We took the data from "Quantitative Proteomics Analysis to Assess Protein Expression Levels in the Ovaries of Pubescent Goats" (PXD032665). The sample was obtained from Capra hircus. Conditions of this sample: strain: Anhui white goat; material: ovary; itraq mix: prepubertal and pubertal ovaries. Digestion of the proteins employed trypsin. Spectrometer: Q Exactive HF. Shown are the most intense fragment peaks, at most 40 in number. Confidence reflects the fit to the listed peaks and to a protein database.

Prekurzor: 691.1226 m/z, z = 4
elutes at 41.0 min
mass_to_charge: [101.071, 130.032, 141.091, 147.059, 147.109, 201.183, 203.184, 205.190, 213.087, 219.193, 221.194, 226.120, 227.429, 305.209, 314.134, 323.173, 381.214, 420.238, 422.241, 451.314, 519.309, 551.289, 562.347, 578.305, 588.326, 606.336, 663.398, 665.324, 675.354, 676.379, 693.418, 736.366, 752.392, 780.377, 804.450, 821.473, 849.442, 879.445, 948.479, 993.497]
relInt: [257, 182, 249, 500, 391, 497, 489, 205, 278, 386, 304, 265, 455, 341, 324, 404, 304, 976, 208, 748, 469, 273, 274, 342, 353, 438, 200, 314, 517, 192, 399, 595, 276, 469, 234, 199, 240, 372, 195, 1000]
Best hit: [+304.2054]-DVSC[+71.0371]VNPPQVENAIVQNQK[+304.2054]
Certainty: 90%
Elemental formula: C104[13C]14H197N33[15N]2O38S; Mass error: -2.8 ppm; Intensity explained: 47%; Cleavages seen: 9 of 18; Protein: Complement factor H (CFH, A0A452FF76); Residues: 1053-1071; Species: Capra hircus; Order not shown by the fragments: P7-V15, N17-Q18
Fragment annotation: 451.314 -> y1, 693.418 -> y3, 821.473 -> y4, 420.238 -> b1, 519.309 -> b2, 606.336 -> b3, 780.377 -> b4, 879.445 -> b5, 993.497 -> b6, 562.347 -> y2-NH3, 676.379 -> y3-NH3, 804.450 -> y4-NH3, 588.326 -> b3-H2O, 665.324 -> internal PPQVEN, 101.071 -> imm. Q, 305.209 -> whole tag